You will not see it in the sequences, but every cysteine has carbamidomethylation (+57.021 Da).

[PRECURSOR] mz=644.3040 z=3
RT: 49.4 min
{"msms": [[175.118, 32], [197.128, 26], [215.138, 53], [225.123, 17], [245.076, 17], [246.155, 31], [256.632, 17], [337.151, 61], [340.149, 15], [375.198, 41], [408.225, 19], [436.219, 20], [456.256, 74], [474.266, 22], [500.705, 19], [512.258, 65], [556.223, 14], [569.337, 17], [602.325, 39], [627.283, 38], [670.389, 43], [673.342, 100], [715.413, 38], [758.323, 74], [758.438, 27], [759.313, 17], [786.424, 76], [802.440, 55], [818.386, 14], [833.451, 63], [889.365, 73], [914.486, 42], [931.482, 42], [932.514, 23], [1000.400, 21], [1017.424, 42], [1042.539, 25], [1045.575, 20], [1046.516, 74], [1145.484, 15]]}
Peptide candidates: {"RPFSQGLQQMMDHEAR": "99%"}
Theoretical neutral mass: 1929.8938 Da; Bond coverage: 10 of 15; Species: Homo sapiens; Measured neutral mass: 1929.890 Da
Annotated peaks: y1 at 175.12 | y2 at 246.16 | y3 at 375.20 | y4 at 512.26 | y4++ at 256.63 | y5 at 627.28 | y6 at 758.32 | y7 at 889.37 | y8 at 1017.42 | y9 at 1145.48 | b6 at 673.34 | b7 at 786.42 | b8 at 914.49 | b9 at 1042.54 | y8-NH3 at 1000.40 | y8-NH3++ at 500.71
Probably mixed in: ELDESLQVAER, charge 2, m/z 644.82; its peaks: y4 at 474.27 | y5 at 602.33 | y6 at 715.41 | y7 at 802.44 | y8 at 931.48

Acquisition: The analysed material came from Homo sapiens. Sample conditions: material: retinal pigment epithelium, organelle-enriched fraction; clinical group: early AMD (Minnesota Grading System stage 2). Digestion enzyme: trypsin. Instrument used: Orbitrap Fusion Lumos.